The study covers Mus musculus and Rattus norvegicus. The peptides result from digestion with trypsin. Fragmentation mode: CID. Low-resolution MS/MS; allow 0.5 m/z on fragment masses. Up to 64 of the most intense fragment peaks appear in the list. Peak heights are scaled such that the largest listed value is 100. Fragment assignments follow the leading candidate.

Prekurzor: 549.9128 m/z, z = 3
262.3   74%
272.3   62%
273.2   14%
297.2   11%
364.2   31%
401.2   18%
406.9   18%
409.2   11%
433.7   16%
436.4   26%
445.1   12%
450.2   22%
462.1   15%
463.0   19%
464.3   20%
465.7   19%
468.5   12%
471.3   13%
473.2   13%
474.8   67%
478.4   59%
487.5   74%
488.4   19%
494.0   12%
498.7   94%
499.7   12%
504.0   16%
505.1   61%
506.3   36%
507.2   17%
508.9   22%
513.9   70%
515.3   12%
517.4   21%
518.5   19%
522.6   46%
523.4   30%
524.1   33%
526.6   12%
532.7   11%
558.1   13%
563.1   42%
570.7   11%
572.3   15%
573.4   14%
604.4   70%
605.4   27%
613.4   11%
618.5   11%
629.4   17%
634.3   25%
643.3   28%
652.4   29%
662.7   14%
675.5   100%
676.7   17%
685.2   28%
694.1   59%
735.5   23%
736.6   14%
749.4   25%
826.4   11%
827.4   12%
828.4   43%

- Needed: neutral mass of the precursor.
  Mass (neutral) 1646.717 Da, computed as (m/z − 1.00728) × 3.

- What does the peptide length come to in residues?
  The peptide has 14 residues.

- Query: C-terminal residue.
  Arginine [R].

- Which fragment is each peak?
  262.3: y2, 505.1: y4, 604.4: y5, 675.5: y6, 406.9: y7^2, 450.2: y8^2, 498.7: y9^2, 563.1: y10^2, 474.8: y12^3, 364.2: b3, 524.1: b4, 652.4: b5, 749.4: b6, 487.5: b8^2, 572.3: b10^2, 629.4: b11^2, 694.1: b12^2, 605.4: y5 M+1, 676.7: y6 M+1

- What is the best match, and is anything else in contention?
  (pyro)-QDHC(cam)KPSHAVNESR 99%

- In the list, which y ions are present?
  y2, y4, y5, y6, y7, y8, y9, y10 and y12.

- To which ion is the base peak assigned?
  The ion at m/z 675.5 is y6, corresponding to the last 6 residues (AVNESR), charge 1+.